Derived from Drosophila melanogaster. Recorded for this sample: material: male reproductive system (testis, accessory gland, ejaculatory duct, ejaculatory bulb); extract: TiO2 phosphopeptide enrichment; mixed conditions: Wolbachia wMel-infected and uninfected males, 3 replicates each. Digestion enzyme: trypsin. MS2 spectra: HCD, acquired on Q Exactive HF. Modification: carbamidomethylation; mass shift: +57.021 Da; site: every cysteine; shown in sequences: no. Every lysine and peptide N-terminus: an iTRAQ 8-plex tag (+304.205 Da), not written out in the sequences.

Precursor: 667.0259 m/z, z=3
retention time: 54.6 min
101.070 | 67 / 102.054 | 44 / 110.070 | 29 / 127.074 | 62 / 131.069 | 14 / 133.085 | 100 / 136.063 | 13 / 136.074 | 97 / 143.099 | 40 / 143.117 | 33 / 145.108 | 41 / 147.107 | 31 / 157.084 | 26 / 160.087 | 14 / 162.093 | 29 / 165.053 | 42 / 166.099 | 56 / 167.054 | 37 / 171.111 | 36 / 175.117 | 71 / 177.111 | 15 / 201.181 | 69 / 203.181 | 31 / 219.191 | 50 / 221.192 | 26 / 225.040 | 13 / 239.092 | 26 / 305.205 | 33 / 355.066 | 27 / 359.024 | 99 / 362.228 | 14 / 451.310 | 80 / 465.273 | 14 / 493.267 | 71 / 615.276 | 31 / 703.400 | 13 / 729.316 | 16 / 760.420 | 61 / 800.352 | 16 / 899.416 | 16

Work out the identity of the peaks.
{"y1 +R": 175.117, "y5": 615.276, "y6 +N": 729.316, "y7 +A": 800.352, "y8 +V": 899.416, "b1 +G": 362.228, "b2 +M": 493.267, "b4 +PL": 703.400, "b5 +G": 760.420, "a2": 465.273, "immonium Q": 101.070}

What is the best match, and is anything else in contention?
GMPLGIQVVANPNNDR (0.99)

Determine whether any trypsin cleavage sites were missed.
Missed sites: 0.

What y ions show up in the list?
y1, y5, y6, y7 and y8.

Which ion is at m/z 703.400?
m/z 703.400 is due to b4, that is, the first 4 residues (GMPL), charge 1+.